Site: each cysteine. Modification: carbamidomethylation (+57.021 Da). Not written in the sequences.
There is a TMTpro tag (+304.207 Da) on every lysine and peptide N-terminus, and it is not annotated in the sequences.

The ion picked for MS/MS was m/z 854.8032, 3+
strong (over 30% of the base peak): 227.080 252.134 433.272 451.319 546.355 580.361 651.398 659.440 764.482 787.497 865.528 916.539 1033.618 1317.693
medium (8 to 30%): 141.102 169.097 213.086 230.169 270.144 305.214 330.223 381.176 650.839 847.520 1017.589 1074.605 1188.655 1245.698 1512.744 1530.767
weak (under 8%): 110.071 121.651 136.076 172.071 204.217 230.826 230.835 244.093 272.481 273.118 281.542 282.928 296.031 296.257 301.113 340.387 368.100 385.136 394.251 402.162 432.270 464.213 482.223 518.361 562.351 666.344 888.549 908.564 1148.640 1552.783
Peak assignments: y1 +K at 451.319; y2 +E at 580.361; y3 +A at 651.398; y4 +L at 764.482; y5 +T at 865.528; y7 +PA at 1033.618; y8 +D at 1148.640; y9 +P at 1245.698; b1 +Q at 433.272; b2 +I at 546.355; b3 +L at 659.440; b4 +Q at 787.497; b5 +E at 916.539; b6 +T at 1017.589; b7 +G at 1074.605; b8 +N at 1188.655; b9 +E at 1317.693; y2-H2O at 562.351; y5-H2O at 847.520; b11-NH3 at 1512.744; a2 at 518.361; a5 at 888.549; PA-CO internal at 141.102; PA internal at 169.097; GN internal at 172.071; PD internal at 213.086; NE internal at 244.093; PAT-H2O internal at 252.134; PAT internal at 270.144; TGN internal at 273.118; GNE internal at 301.113; PDPA internal at 381.176; ETGN internal at 402.162; PDPAT internal at 482.223; whole tag at 305.214
Match: QILQETGNEPDPATLAEK
Probability correct: 0.99
Modifications: only the fixed ones
Calculated mass: 2561.3834 Da
Precursor error: +1.7 ppm
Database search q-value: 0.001
Neutral mass: 2561.388 Da
Residues the ladder does not order: P12-A13

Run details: The proteins had been digested by trypsin. Source instrument: Orbitrap Exploris 480. Where isotope peaks gave a fragment's charge, it was converted to its singly charged m/z.